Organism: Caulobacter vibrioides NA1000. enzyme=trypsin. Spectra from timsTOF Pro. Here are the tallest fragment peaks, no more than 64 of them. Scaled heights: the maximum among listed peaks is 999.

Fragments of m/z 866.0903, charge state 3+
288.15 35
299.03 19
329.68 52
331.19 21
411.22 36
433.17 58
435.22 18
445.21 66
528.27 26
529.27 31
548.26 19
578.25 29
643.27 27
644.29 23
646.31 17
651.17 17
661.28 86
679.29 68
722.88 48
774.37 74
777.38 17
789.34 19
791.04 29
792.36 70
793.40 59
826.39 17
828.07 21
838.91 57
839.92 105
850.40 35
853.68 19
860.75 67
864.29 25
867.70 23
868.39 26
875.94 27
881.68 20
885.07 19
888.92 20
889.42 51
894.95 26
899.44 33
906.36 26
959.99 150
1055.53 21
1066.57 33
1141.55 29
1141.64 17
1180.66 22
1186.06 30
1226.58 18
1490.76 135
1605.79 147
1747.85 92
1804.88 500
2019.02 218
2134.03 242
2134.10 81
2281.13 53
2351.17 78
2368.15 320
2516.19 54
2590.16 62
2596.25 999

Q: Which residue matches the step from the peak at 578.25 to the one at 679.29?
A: The gap amounts to 101.04; the matching residue is threonine (T) at residue mass 101.05.

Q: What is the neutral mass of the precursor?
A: The value is 2595.249 Da, the product of (m/z − 1.00728) and 3.

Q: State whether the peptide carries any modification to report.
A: Yes, it is modified: deamidation on N11.

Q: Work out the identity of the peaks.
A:
288.15 a3
329.68 y5²⁺
411.22 y6²⁺
445.21 b4-H2O
528.27 y8²⁺
578.25 b5
661.28 b6-H2O
679.29 b6
774.37 b7-H2O
792.36 b7
838.91 y15²⁺
1055.53 y8
1490.76 y13
1605.79 y14
1747.85 y16
1804.88 y17
2019.02 y19
2134.03 y20
2281.13 y21
2368.15 y22
2596.25 parent

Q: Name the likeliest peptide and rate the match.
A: DLSFDTIGAAN(+0.98)GHGALPHYRPTER
Confidence: 98%

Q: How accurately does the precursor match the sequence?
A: Compared with the calculated m/z (866.0895), the error amounts to +0.9 ppm.